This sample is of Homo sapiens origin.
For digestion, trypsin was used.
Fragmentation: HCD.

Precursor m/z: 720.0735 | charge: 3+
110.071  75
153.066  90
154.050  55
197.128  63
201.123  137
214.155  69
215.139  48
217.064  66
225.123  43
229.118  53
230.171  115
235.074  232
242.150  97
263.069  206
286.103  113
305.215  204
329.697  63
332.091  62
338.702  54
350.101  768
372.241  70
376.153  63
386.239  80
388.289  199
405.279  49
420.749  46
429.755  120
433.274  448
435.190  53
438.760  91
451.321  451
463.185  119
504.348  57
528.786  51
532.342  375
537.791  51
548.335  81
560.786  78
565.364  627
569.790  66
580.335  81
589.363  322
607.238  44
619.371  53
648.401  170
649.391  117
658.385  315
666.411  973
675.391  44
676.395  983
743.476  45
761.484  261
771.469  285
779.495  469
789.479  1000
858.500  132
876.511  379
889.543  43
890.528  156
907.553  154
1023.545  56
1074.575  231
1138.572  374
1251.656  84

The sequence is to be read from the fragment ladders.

In neutral form, the 3+ precursor at m/z 720.0735 has a mass of 2157.199 Da.

Series: y; read from: C-terminus; start: water plus a proton (19.018):
y1 451.321: +432.303 = K(+304.21)
y2 565.364: +114.043 = N
y3 666.411: +101.047 = T
y4 779.495: +113.084 = L/I
y5 907.553: +128.058 = Q
Interval from the last y ion to the full peptide (MH+): 1250.65 = a stretch that the mass alone does not identify

b series (read from the N-terminus; start 1.007, a proton):
b1 433.274: +432.267 = Q with the terminal +304.21
b2 532.342: +99.068 = V
b3 589.363: +57.021 = G
b4 676.395: +87.032 = S
b5 789.479: +113.084 = L/I
b6 876.511: +87.032 = S
b7 1023.545: +147.034 = M(+15.99)
b8 1138.572: +115.027 = D
b9 1251.656: +113.084 = L/I

The spectrum is assigned to [TMTpro]-QVGSISM[Oxidation]DLQLTNK[TMTpro], calculated mass 2157.196 Da. Telling L from I takes more than these masses.

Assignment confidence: 0.99
Fragment assignments: 197.128 [internal LT-18] | 201.123 [internal SI] | 214.155 [internal LQ-28] | 215.139 [internal LT] | 217.064 [internal SM[Oxidation]-18] | 229.118 [internal DL] | 235.074 [internal SM[Oxidation]] | 242.150 [internal LQ] | 263.069 [internal M[Oxidation]D] | 305.215 [intact tag] | 332.091 [internal SM[Oxidation]D-18] | 350.101 [internal SM[Oxidation]D] | 376.153 [internal M[Oxidation]DL] | 405.279 [a1] | 433.274 [b1] | 435.190 [internal SISM[Oxidation]] | 451.321 [y1] | 463.185 [internal ISM[Oxidation]D] | 504.348 [a2] | 532.342 [b2] | 548.335 [y2-17] | 565.364 [y2] | 589.363 [b3] | 648.401 [y3-18] | 649.391 [y3-17] | 658.385 [b4-18] | 666.411 [y3] | 676.395 [b4] | 761.484 [y4-18] | 771.469 [b5-18] | 779.495 [y4] | 789.479 [b5] | 858.500 [b6-18] | 876.511 [b6] | 889.543 [y5-18] | 890.528 [y5-17] | 907.553 [y5] | 1023.545 [b7] | 1074.575 [b8-64] | 1138.572 [b8] | 1251.656 [b9]